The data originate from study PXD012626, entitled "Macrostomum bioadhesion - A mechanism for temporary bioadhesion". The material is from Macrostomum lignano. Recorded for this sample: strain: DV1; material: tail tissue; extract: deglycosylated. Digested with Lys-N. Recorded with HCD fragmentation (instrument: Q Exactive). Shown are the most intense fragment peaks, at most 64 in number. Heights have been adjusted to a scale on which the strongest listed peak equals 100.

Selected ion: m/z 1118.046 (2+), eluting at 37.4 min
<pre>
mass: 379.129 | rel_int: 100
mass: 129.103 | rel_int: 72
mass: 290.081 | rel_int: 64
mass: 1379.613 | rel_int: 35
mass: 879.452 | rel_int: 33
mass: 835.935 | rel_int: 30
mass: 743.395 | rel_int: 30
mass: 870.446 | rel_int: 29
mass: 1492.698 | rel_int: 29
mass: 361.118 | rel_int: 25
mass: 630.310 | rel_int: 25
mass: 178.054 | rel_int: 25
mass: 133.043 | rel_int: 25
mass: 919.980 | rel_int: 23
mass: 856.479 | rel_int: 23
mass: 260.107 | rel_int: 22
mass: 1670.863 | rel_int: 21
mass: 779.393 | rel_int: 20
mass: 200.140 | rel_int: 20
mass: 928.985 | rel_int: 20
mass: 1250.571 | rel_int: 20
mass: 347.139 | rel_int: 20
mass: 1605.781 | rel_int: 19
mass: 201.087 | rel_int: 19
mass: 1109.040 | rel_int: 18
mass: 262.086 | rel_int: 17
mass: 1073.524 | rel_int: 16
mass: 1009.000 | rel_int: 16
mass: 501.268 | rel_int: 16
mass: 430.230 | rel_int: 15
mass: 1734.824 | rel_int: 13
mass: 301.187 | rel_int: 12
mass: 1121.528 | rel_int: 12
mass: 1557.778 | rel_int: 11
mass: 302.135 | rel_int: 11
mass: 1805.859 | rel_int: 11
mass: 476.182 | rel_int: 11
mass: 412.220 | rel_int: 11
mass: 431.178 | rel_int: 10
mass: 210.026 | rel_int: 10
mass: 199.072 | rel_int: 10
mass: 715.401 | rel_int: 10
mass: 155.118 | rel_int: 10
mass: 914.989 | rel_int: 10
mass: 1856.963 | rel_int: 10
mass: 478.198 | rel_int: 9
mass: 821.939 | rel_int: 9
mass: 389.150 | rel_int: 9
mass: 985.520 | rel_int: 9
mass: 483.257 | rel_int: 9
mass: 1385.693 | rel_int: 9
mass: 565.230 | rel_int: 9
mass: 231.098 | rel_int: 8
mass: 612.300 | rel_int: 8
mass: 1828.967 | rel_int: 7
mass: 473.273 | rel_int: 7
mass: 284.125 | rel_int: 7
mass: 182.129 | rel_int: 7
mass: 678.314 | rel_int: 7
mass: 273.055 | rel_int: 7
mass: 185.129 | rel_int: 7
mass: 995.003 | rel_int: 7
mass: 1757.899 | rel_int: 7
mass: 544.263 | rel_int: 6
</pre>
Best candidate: KATEAELIEERDTALSVC[+57.0215]EA
P(correct): 0.99
Formula: C92H155N25O37S
Calculated monoisotopic mass: 2234.0736 Da
Cleavages seen: 16 of 19
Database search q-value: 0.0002
Precursor neutral mass: 2234.077 Da
Labelled peaks:
ion	m/z
y3	379.129
y4	478.198
y5	565.230
y6	678.314
y10	1121.528
y11	1250.571
y12	1379.613
y13	1492.698
y14	1605.781
y15	1734.824
y16	1805.859
b2	200.140
b3	301.187
b4	430.230
b5	501.268
b6	630.310
b7	743.395
b8	856.479
b9	985.520
b12	1385.693
b14	1557.778
b14(2+)	779.393
b15	1670.863
b15(2+)	835.935
b16	1757.899
b16(2+)	879.452
b17	1856.963
b17(2+)	928.985
b18(2+)	1009.000
b19(2+)	1073.524
y2-18	201.087
y3-18	361.118
b2-18	182.129
b4-18	412.220
b5-18	483.257
b6-18	612.300
b16-18(2+)	870.446
b17-18(2+)	919.980
a5	473.273
a7	715.401
a17	1828.967
precursor-18(2+)	1109.040
int AL	185.129
int TE	231.098
int VC[+57.0215]	260.107
int C[+57.0215]E-28	262.086
int ATE-18	284.125
int C[+57.0215]E	290.081
int ATE	302.135
int SVC[+57.0215]	347.139
int VC[+57.0215]E	389.150
int TEAE	431.178
int SVC[+57.0215]E	476.182
Imm-C(cam)	133.043